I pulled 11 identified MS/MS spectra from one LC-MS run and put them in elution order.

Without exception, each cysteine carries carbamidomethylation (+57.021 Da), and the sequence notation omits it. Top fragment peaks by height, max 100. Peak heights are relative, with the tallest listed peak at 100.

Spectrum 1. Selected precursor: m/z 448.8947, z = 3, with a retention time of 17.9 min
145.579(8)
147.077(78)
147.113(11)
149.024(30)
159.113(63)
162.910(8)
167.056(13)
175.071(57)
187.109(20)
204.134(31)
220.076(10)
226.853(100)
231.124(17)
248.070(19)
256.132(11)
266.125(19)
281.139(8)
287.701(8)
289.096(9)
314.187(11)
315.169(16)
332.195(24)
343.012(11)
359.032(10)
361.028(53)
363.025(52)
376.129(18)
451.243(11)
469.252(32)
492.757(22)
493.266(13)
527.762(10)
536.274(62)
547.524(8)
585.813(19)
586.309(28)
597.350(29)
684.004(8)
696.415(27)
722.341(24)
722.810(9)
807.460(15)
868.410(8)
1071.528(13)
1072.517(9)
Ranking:
  SSVSCQVKHQGK (very high)
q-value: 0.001
Peptide ends: one end was not made by the enzyme
Peak assignments: a2 147.077, y1 147.113, b2 175.071, y2-NH3 187.109, y2 204.134, internal SC-CO 220.076, internal SC 248.070, b3-H2O 256.132, internal HQ 266.125, internal CQ 289.096, y3-NH3 315.169, y3 332.195, internal SCQ 376.129, y4-H2O 451.243, y4 469.252, y8++ 492.757, y9-NH3++ 527.762, y9++ 536.274, y10++ 585.813, y5 597.350, y6 696.415, y7-NH3 807.460, y9 1071.528

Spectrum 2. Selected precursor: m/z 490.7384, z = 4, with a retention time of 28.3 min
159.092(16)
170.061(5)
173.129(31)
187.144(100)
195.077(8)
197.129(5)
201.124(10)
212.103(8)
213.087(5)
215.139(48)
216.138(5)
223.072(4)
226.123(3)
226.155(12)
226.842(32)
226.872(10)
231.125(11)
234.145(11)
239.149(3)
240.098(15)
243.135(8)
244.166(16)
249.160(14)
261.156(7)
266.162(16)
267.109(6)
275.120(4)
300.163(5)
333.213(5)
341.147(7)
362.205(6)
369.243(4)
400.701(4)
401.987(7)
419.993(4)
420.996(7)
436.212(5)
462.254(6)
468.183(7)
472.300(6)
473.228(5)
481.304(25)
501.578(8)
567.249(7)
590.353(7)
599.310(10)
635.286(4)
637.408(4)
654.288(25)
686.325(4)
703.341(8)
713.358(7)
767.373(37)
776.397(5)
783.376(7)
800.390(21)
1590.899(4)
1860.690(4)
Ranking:
  EQTVRWCTVSNHEVSK (high)
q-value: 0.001
Peptide ends: one end was not made by the enzyme
Peak assignments: Imm-W 159.092, y2-H2O 216.138, y2 234.145, b2-H2O 240.098, y5++ 300.163, y3 333.213, b3-H2O 341.147, b6++ 400.701, y4 462.254, y12+++ 501.578, y5 599.310, y6 713.358, b6-NH3 783.376, b6 800.390

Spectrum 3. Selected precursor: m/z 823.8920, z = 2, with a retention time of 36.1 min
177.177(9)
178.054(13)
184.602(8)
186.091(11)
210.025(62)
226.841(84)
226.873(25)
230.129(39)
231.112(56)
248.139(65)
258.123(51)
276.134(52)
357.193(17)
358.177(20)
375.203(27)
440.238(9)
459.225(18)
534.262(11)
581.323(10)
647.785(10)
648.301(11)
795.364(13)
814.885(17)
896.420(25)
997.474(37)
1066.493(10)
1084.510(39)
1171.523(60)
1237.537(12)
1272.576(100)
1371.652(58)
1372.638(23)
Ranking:
  QFVTSSTTFNRGGSAS (very high)
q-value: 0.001
Peptide ends: one end was not made by the enzyme
Peak assignments: a2 248.139, b2-H2O 258.123, b2 276.134, b3-H2O 357.193, b3-NH3 358.177, b3 375.203, b4-NH3 459.225, y6 534.262, y7 648.301, y8 795.364, precursor-H2O++ 814.885, y9 896.420, y10 997.474, y11-H2O 1066.493, y11 1084.510, y12 1171.523, y13 1272.576, y14 1371.652

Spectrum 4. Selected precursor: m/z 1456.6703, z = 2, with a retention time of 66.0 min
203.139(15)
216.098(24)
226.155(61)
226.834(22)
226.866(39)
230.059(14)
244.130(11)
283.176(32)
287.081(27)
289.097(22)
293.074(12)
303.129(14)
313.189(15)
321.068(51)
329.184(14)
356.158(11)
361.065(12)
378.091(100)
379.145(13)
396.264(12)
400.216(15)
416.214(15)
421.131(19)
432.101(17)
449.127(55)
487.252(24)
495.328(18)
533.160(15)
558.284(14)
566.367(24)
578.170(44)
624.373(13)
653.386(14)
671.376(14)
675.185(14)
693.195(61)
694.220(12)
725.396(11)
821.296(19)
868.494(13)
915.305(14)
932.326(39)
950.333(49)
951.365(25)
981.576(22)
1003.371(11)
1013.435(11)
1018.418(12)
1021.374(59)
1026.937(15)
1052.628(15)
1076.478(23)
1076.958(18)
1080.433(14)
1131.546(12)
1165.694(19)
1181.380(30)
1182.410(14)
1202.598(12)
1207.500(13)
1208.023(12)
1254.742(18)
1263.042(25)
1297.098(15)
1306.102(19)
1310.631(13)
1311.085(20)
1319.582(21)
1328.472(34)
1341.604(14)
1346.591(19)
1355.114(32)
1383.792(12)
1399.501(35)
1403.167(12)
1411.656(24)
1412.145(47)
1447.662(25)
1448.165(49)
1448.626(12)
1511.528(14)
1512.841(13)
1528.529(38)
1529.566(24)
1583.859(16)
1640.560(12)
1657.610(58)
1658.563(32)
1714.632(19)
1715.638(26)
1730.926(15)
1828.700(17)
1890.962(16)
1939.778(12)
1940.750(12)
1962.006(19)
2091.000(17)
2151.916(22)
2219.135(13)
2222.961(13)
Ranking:
  CCGAEDKEACFAEEGPKLVASSQLALA selected as M+1 (very high)
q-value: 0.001
Peak assignments: y2 203.139, internal SQ 216.098, internal PK 226.155, internal DK 244.130, internal GPK 283.176, internal CGA 289.097, a2 293.074, internal SSQ 303.129, internal QLA 313.189, b2 321.068, internal KEA 329.184, b3 378.091, internal ACF 379.145, internal GPKL 396.264, internal SQLA 400.216, internal SSQL 416.214, a4 421.131, b4 449.127, b5 578.170, y7-H2O 671.376, b6-H2O 675.185, b6 693.195, b7 821.296, b8-H2O 932.326, b8 950.333, b9-H2O 1003.371, b18-NH3++ 1018.418, b9 1021.374, b18++ 1026.937, b19++ 1076.478, b10 1181.380, y13 1254.742, b23++ 1263.042, b24-NH3++ 1311.085, b24++ 1319.582, b11 1328.472, b25-NH3++ 1346.591, b25++ 1355.114, y14 1383.792, b12 1399.501, b26++ 1411.656, b26++ isotope 1412.145, precursor-NH3++ 1447.662, precursor-NH3++ isotope 1448.165, b13-NH3 1511.528, y15 1512.841, b13 1528.529, y16 1583.859, b14-NH3 1640.560, b14 1657.610, b15 1714.632, b15 isotope 1715.638, y17 1730.926, y18 1890.962, b17 1939.778, y19 1962.006, b19 2151.916, y21 2219.135, b20 2222.961

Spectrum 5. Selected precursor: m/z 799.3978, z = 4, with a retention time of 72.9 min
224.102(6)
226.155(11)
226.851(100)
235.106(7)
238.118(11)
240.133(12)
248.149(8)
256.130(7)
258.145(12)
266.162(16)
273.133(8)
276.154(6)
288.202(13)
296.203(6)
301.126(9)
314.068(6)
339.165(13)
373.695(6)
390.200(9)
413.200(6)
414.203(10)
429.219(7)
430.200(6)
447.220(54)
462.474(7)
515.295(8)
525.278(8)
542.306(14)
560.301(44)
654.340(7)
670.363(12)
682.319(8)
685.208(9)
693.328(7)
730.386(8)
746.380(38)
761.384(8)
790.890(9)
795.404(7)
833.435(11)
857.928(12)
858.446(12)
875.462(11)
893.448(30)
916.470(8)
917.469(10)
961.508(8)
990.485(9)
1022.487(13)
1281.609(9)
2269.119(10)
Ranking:
  KNWIQYKEGFGYLSPTGTTEFWLGNEK selected as M+1 (very high)
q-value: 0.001
Peak assignments: internal PTG-H2O 238.118, internal PTG 256.130, y2-H2O 258.145, internal NW-CO 273.133, y2 276.154, internal NW 301.126, y6++ 373.695, y3 390.200, b3 429.219, y4 447.220, b4-NH3 525.278, b4 542.306, y5 560.301, b5 670.363, y6 746.380, b6 833.435, b14++ 857.928, y7 893.448, b7 961.508, y8 1022.487, y11 1281.609

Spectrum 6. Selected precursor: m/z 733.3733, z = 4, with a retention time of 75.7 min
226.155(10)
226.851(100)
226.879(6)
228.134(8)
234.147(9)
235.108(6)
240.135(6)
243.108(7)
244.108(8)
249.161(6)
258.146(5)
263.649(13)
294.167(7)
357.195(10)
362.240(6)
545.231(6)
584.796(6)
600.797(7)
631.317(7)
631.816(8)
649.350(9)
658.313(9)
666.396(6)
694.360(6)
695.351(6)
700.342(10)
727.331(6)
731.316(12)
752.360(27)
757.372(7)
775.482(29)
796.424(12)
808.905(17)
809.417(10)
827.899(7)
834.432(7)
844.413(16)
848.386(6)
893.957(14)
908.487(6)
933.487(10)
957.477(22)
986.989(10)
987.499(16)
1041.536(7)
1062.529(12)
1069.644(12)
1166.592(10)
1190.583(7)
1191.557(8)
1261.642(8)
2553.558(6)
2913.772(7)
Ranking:
  SVDGKEDLIWGLLNQAQEHFGTEKSK selected as M+1 (very high)
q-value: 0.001
Peak assignments: y2 234.147, internal IWG 357.195, y3 362.240, b11++ 600.797, y11++ 631.317, y11++ isotope 631.816, y6 649.350, y12++ 695.351, b7 731.316, y13++ 752.360, y7 796.424, y14++ 808.905, b8 844.413, y16++ 893.957, y8 933.487, b9 957.477, y17++ 986.989, y17++ isotope 987.499, y9 1062.529, y10 1190.583, y11 1261.642

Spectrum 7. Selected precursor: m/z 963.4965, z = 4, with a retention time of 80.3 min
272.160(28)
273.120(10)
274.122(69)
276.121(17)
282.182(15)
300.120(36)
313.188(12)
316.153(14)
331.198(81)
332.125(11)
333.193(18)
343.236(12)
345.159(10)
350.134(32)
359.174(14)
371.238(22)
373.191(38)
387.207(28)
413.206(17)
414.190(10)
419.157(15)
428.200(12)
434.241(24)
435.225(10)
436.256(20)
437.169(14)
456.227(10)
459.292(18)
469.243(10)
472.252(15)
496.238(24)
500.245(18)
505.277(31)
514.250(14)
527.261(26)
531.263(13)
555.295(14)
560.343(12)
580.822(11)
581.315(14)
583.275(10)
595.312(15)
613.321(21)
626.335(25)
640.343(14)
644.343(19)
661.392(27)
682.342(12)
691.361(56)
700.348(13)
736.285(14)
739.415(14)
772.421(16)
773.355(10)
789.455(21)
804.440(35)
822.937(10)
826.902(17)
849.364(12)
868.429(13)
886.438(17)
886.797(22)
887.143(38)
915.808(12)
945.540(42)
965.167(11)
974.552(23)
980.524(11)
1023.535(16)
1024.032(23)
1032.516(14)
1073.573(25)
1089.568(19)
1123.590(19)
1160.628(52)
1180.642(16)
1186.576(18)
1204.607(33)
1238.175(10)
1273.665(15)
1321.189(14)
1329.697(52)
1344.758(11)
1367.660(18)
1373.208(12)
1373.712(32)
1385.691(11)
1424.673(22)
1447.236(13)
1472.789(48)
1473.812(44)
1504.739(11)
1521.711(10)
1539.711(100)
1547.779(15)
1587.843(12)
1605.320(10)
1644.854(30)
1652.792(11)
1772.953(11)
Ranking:
  ATVVCLISDFSPSDLTVSWKGN[Deamidated]GAAISQGVQTTKPSK (high)
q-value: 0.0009
Peak assignments: b3 272.160, internal SQG 273.120, internal PSD 300.120, y3-H2O 313.188, internal ISD 316.153, y3 331.198, internal SDF-H2O 332.125, internal SDF 350.134, internal VVC 359.174, internal VCL 373.191, internal CLI 387.207, internal PSDL 413.206, y8-NH3++ 436.256, internal SDFS 437.169, y4 459.292, internal PSDLT 514.250, b5 531.263, y5 560.343, y11++ 580.822, internal PSDLTV 613.321, b6-H2O 626.335, b6 644.343, y6 661.392, b7-H2O 739.415, y7-NH3 772.421, y7 789.455, y17++ 822.937, y26+++ 886.797, y27+++ 915.808, y9 945.540, y20++ 1023.535, y20++ isotope 1024.032, y22++ 1123.590, y11 1160.628, y26-NH3++ 1321.189, y26++ 1329.697, y13 1344.758, y27++ 1373.208, y27++ isotope 1373.712, y15 1472.789, y30++ 1547.779, y16 1587.843, y17 1644.854, y18 1772.953

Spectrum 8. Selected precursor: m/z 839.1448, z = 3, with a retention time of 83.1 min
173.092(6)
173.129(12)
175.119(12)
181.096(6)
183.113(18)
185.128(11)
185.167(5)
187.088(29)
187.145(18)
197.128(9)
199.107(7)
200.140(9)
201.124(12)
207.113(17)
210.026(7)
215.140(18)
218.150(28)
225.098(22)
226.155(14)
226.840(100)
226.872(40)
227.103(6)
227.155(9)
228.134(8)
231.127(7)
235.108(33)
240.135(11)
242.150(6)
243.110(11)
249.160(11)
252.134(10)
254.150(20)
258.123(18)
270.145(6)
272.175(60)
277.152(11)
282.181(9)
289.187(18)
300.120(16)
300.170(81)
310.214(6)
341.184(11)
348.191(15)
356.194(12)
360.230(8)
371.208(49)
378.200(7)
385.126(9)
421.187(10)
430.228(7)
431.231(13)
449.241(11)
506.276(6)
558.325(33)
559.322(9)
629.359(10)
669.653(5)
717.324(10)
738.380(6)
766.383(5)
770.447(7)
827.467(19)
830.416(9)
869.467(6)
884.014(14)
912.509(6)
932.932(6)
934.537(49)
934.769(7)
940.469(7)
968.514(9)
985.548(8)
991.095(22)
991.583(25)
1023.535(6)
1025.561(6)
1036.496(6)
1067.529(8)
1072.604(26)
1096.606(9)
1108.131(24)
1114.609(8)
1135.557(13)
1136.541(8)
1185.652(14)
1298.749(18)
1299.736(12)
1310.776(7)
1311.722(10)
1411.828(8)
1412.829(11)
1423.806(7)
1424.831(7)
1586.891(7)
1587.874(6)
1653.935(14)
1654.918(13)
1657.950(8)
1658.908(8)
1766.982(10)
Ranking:
  LWAYLTINQLLAERSLAPTAAAK selected as M+1 (very high)
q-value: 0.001
Peak assignments: y2-H2O 200.140, y2-NH3 201.124, y2 218.150, internal APT-H2O 252.134, internal APT 270.145, a2 272.175, internal LAP 282.181, y3 289.187, b2 300.170, internal APTA 341.184, internal AYL 348.191, internal INQ 356.194, y4 360.230, b3 371.208, internal YLT 378.200, internal WAY 421.187, internal AYLT 449.241, y6 558.325, y7 629.359, y15++ 770.447, y16++ 827.467, y17++ 884.014, y18++ 934.537, y19++ 991.095, y20++ 1072.604, y11-H2O 1096.606, y21++ 1108.131, y11 1114.609, y12 1185.652, y13 1298.749, b11-H2O 1311.722, y14 1411.828, y14 isotope 1412.829, y16 1653.935, y17 1766.982

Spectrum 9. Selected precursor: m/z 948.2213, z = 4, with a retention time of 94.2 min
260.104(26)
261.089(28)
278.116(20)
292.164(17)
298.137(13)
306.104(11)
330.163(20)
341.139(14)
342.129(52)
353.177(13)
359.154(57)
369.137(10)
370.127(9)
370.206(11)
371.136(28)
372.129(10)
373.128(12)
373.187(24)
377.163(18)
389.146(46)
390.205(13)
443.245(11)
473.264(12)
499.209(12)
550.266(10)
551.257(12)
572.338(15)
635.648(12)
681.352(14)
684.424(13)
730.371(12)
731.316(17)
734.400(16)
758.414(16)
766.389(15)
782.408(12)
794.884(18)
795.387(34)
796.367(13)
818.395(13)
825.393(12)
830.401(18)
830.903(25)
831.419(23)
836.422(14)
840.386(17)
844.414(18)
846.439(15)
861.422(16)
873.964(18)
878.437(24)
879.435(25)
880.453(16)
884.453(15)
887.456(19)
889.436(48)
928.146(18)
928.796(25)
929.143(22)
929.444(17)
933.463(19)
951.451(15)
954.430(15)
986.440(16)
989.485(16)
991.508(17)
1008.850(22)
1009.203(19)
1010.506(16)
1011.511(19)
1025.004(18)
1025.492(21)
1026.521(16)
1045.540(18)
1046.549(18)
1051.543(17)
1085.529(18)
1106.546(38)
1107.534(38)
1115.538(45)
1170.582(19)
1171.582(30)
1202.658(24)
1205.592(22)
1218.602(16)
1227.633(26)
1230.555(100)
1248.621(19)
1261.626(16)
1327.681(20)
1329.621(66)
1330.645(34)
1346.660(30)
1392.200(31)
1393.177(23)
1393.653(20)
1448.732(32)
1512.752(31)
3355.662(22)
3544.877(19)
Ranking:
  LMQCLSRPEDVKMALEFYKLSLEIQQMEQET selected as M+2 (high)
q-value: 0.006
Peak assignments: internal SLE 330.163, internal PED 342.129, y3-H2O 359.154, internal IQQ 370.206, internal QME-H2O 371.136, b3 373.187, y3 377.163, internal QME 389.146, b13++ 794.884, b13++ isotope 795.387, b14++ 830.401, b14++ isotope 830.903, y14-H2O++ 861.422, b15-NH3++ 878.437, b7 889.436, b23+++ 928.146, b16++ 951.451, b17++ 1025.004, b18++ 1106.546, b9 1115.538, b19++ 1170.582, b20-NH3++ 1218.602, b10 1230.555, b21-H2O++ 1261.626, b11 1329.621, y23-NH3++ 1393.177

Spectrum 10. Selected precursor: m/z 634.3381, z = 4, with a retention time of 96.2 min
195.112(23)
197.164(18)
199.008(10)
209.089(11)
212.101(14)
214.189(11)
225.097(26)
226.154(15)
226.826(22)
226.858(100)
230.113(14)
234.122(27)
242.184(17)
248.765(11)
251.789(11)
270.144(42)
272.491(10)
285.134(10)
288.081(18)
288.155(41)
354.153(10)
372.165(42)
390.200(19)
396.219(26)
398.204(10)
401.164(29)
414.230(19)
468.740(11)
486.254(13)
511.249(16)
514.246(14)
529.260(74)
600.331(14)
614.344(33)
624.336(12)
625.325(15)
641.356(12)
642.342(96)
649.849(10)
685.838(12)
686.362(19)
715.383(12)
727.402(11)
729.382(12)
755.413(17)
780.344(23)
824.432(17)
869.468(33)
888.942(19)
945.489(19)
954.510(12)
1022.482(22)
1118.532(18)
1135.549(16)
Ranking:
  KIGN[Deamidated]DLLNFFSHFIELKTQPAT (high)
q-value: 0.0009
Peak assignments: internal TQ-H2O 212.101, a2 214.189, internal SH 225.097, internal TQ 230.113, b2 242.184, y3-H2O 270.144, internal HF 285.134, internal GN[Deamidated]D 288.081, y3 288.155, internal FSH-H2O 354.153, internal FSH 372.165, internal FIE 390.200, b4-H2O 396.219, y4-H2O 398.204, internal IGN[Deamidated]D 401.164, b4 414.230, b5-H2O 511.249, b5 529.260, a6 614.344, b6-H2O 624.336, b6-NH3 625.325, b6 642.342, b12-NH3++ 685.838, y12++ 686.362, b14++ 824.432, b8 869.468, b15++ 888.942, b16++ 945.489

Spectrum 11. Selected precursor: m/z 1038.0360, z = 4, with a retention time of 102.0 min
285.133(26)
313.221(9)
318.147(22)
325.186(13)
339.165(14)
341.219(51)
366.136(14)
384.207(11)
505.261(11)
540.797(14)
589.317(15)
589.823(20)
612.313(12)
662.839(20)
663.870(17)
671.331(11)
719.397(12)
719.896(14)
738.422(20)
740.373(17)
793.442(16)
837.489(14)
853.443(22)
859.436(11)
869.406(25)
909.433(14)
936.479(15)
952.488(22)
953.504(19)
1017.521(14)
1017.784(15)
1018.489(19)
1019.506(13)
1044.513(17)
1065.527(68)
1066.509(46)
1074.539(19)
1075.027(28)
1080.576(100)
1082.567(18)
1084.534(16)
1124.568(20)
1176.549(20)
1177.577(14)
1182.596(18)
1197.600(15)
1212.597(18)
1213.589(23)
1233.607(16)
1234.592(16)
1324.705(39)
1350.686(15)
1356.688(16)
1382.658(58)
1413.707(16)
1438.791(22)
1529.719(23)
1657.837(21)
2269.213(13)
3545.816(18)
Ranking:
  NLLIFHVDQPFLFVLWDQQHKFPVFMGRVYDPMA selected as M+1 (high)
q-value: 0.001
Peak assignments: a3 313.221, y3 318.147, b3 341.219, b9++ 540.797, b10++ 589.317, b10++ isotope 589.823, b12++ 719.397, b12++ isotope 719.896, b6 738.422, b7 837.489, b9 1080.576, y19++ 1176.549, b11 1324.705, y12 1382.658, y13 1529.719, y14 1657.837

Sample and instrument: The sample originates from Equus caballus. Recorded for this sample: health: non-pregnant; time: day 14 post-ovulation. Proteins were digested with trypsin. The technique used to fragment the peptides was HCD.